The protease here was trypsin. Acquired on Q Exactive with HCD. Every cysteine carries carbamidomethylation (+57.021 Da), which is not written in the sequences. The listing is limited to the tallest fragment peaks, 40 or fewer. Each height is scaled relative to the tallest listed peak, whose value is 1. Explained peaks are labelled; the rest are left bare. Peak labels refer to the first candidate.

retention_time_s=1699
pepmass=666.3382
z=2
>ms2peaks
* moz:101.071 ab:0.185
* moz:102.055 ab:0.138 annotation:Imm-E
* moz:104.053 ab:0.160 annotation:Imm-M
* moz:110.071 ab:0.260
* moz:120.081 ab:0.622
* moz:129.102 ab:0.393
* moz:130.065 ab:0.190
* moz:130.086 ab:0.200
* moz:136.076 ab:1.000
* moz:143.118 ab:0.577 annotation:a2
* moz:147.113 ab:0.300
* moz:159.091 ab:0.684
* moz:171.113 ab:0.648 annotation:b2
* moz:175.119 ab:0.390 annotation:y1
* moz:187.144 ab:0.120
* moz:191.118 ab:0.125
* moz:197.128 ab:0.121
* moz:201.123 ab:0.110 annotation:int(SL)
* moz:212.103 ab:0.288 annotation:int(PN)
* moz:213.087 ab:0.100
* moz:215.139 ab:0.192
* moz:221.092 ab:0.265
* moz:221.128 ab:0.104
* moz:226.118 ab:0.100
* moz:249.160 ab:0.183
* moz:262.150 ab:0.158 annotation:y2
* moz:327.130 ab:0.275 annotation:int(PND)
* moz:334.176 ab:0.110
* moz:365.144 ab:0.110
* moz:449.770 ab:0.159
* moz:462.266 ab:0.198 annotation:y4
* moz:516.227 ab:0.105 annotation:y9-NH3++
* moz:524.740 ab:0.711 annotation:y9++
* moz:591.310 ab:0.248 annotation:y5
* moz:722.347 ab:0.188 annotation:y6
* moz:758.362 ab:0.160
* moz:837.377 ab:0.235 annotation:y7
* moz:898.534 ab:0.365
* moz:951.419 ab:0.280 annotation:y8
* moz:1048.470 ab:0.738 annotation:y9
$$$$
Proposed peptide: GLLPNDMESLSR
Confidence: firm
Mods: none
Molecular formula: C55H94N16O20S
Precursor mass error: +5.1 ppm
Precursor neutral mass: 1330.662 Da
Residues whose order the peaks leave open: G1-L2, S9-L10